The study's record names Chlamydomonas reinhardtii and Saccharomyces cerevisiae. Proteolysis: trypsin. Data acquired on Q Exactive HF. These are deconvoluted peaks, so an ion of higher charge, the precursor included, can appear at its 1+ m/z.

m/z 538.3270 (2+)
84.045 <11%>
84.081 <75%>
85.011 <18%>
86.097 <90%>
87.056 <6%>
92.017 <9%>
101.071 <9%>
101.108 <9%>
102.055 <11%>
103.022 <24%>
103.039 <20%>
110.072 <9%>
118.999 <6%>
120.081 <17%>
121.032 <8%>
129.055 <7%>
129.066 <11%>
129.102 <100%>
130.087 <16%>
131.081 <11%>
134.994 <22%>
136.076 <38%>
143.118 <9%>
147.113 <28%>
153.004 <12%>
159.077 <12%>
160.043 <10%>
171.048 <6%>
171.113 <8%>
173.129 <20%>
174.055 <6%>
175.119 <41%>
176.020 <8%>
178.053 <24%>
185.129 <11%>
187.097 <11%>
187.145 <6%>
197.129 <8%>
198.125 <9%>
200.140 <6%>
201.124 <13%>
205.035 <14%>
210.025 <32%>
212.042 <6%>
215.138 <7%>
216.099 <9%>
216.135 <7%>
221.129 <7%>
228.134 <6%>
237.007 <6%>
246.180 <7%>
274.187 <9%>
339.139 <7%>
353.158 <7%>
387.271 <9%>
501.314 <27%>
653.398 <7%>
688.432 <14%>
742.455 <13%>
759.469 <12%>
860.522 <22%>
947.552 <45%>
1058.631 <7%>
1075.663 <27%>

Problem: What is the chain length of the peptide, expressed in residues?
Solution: 10 residues long.

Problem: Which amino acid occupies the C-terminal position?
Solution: Arginine, symbol R.

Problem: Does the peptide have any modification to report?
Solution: No, there is none to report.

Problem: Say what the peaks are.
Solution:
175.119 y1 +R
688.432 y6
759.469 y7 +A
860.522 y8 +T
947.552 y9 +S
216.135 b2 +KS
742.455 y7-NH3
198.125 b2-H2O
101.108 a1
84.081 imm. K-NH3
86.097 imm. L/I

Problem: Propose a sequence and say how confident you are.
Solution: KSTASSLLLR [confident]

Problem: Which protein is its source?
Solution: Ubiquitin-conjugating enzyme E2-34 kDa (CDC34, P14682, Saccharomyces cerevisiae), residues 5 to 14.

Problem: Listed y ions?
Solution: y1, y6, y7, y8 and y9.

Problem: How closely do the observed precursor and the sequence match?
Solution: With a calculated m/z of 538.3271, the error comes to -0.2 ppm.